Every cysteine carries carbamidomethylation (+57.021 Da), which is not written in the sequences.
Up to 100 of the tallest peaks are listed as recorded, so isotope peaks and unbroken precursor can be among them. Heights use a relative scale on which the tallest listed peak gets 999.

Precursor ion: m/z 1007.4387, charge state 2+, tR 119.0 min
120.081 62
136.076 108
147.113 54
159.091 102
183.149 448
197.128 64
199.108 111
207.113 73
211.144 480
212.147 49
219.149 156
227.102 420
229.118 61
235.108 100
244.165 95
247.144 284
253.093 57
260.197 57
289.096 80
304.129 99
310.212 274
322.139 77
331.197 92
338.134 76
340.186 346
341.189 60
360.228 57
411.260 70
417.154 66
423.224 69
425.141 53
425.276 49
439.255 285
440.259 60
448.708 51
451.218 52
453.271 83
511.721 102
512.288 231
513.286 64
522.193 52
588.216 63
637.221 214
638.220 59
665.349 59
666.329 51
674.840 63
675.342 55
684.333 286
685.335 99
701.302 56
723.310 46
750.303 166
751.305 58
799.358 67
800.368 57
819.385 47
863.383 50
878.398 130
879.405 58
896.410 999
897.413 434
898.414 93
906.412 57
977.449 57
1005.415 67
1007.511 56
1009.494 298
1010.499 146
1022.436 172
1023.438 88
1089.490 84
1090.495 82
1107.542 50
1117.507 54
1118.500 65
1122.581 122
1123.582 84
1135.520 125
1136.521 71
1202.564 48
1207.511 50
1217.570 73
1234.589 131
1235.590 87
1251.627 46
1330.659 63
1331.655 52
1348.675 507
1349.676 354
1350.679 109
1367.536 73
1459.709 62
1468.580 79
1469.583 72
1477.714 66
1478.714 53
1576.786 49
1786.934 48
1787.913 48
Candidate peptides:
- VFIWTCDDASGNMWSPK (probable)
Modified residues: only the fixed ones; Molecular formula: C90H128N22O27S2; Precursor error: -6.6 ppm; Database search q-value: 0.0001; Taxon: Mus musculus; Observed mass: 2012.863 Da
Fragment assignments:
147.11: y1
244.17: y2
331.20: y3
819.39: y7
906.41: y8
977.45: y9
1207.51: y11
1367.54: y12
1468.58: y13
247.14: b2
360.23: b3
219.15: a2
120.08: imm(F)
159.09: imm(W)
1469.58: y13 isotope
Looks chimeric with: YASICQQNGIVPIVEPEILPDGDHDLK (3+), giving b2 235.11, y2 260.20, b3 322.14, y6 684.33, b6 723.31, y7 799.36, y8 896.41, y9 1009.49, b9 1022.44, y10 1122.58, b10 1135.52, b11 1234.59, y11 1251.63, y12 1348.68, y13 1477.71, y14 1576.79

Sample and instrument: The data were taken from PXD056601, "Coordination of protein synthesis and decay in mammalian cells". The material is from Mus musculus. Digestion enzyme: trypsin. Mass spectrometer: Orbitrap Exploris 480. Fragmentation method: HCD.